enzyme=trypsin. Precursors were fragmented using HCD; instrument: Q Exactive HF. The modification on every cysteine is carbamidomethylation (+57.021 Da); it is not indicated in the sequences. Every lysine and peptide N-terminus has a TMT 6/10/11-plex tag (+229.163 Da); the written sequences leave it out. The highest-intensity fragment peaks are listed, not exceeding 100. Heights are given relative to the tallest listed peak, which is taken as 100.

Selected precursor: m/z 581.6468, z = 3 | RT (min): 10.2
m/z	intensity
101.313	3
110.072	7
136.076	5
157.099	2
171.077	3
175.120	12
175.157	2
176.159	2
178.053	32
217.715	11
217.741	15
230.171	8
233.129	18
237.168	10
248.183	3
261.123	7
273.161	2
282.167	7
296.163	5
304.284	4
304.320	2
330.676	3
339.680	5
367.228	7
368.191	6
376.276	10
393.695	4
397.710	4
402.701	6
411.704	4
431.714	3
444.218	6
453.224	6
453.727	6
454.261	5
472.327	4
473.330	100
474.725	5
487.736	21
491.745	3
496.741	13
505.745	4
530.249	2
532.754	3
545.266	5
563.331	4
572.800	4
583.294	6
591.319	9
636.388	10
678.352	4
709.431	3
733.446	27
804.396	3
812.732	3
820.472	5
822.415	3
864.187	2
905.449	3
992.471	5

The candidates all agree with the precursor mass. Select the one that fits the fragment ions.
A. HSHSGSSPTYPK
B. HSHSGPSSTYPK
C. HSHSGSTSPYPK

HSHSGSTSPYPK, candidate C. Looking at matched b and y ions, we get 13 for A, 11 for B and 16 for C.

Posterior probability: 0.99
Annotated peaks: 473.33 is y2; 733.45 is y4; 233.13 is int(PY-CO); 496.74 is b8-H2O(2+); 237.17 is y2(2+); 636.39 is y3; 376.28 is y1; 591.32 is b3; 230.17 is whole tag; 261.12 is int(PY); 110.07 is immonium H; 367.23 is b1; 453.73 is b7-H2O(2+)+i; 402.70 is b6-H2O(2+); 368.19 is b5(2+); 453.22 is b7-H2O(2+); 454.26 is b2; 136.08 is immonium Y; 820.47 is y5; 992.47 is b8-H2O; 296.16 is b3(2+); 339.68 is b4(2+); 545.27 is b9-H2O(2+); 411.70 is b6(2+); 505.75 is b8(2+); 678.35 is b4; 563.33 is a3; 330.68 is b4-H2O(2+); 804.40 is b6-H2O; 905.45 is b7-H2O; 822.42 is b6